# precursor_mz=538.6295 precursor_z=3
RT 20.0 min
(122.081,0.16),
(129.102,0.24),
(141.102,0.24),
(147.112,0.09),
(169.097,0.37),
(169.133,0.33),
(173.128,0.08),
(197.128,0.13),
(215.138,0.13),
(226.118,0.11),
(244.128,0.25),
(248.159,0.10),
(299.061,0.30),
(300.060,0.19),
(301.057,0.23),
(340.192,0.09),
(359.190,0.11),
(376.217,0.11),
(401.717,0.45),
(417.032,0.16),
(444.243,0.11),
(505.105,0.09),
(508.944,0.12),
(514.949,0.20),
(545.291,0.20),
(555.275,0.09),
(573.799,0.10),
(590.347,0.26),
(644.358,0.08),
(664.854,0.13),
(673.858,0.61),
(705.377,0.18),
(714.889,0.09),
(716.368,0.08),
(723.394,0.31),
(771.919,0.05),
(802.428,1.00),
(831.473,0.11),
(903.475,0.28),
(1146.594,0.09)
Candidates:
1. APVSLDKTPDTIQTK	very high
PTMs: none
Calculated monoisotopic mass: 1612.8672 Da
Matched intensity: 74%
Backbone bonds with an ion: 11 of 14
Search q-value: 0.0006
Protein's organism: Spironucleus salmonicida
Residues whose order the peaks leave open: S4-L5, D6-K7, T11-I12
Labelled peaks: 802.428 = y7, 673.858 = y12++, 401.717 = y7++, 169.097 = b2, 169.133 = PV-CO internal, 723.394 = y13++, 903.475 = y8, 590.347 = y5, 244.128 = DK internal, 129.102 = y1-H2O, 141.102 = a2, 514.949 = y14+++, 705.377 = y6, 215.138 = TI internal, 197.128 = PV internal, 664.854 = y12-H2O++, 376.217 = y3, 444.243 = SLDK internal, 359.190 = y3-NH3, 573.799 = y10++, 248.159 = y2, 147.112 = y1, 555.275 = PDTIQ internal, 1146.594 = y10, 771.919 = y14++

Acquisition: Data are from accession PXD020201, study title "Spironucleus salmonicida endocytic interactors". Sample organism: Spironucleus salmonicida. The study looks at the endocytic system of Giardia lamblia and related metamonads, including clathrin heavy chain (CHC) and light chain across lineages. For Spironucleus salmonicida, HA-tagged CHC interactors were identified by native (non-cross-linked) co-immunoprecipitation, with co-IPs from non-transgenic wild-type parasites as controls. Sample details: extract: native anti-HA co-immunoprecipitation eluate. Enzyme used for proteolysis: trypsin. These spectra were measured on Orbitrap Fusion Lumos.